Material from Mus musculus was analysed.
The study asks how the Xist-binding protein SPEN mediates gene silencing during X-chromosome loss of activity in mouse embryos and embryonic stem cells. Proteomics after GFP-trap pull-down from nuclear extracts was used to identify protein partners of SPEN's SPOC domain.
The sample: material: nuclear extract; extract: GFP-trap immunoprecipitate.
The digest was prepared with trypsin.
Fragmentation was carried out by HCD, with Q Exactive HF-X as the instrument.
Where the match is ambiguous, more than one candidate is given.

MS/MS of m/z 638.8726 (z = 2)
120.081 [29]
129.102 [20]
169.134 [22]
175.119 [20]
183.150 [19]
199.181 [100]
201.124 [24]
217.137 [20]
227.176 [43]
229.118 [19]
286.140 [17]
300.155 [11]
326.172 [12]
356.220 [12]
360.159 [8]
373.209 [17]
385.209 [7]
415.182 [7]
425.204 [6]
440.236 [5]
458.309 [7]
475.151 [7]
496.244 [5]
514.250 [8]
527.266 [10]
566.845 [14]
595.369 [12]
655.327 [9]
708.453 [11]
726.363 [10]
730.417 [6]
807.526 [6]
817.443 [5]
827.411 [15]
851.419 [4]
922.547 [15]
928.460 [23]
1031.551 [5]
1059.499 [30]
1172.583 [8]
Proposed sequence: GSPIDVLHGLIR, probability 90%
Mods: none
Molecular formula: C57H97N17O16
Monoisotopic mass: 1275.7299 Da
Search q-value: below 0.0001
Protein match: Widely-interspaced zinc finger motifs (Wiz, F6ZBR8)
Neutral mass: 1275.731 Da
Order not shown by the fragments: G1-S2, P3-I4, G9-I11
Ions assigned:
120.081 [29] <?>
129.102 [20] <?>
169.134 [22] <?>
175.119 [20] <y1>
183.150 [19] <?>
199.181 [100] <?>
201.124 [24] <?>
217.137 [20] <?>
227.176 [43] <?>
229.118 [19] <?>
286.140 [17] <?>
300.155 [11] <?>
326.172 [12] <?>
356.220 [12] <?>
360.159 [8] <?>
373.209 [17] <?>
385.209 [7] <?>
415.182 [7] <?>
425.204 [6] <?>
440.236 [5] <?>
458.309 [7] <y4>
475.151 [7] <?>
496.244 [5] <?>
514.250 [8] <?>
527.266 [10] <?>
566.845 [14] <y10++>
595.369 [12] <y5>
655.327 [9] <?>
708.453 [11] <y6>
726.363 [10] <?>
730.417 [6] <?>
807.526 [6] <y7>
817.443 [5] <?>
827.411 [15] <?>
851.419 [4] <?>
922.547 [15] <y8>
928.460 [23] <?>
1031.551 [5] <?>
1059.499 [30] <?>
1172.583 [8] <?>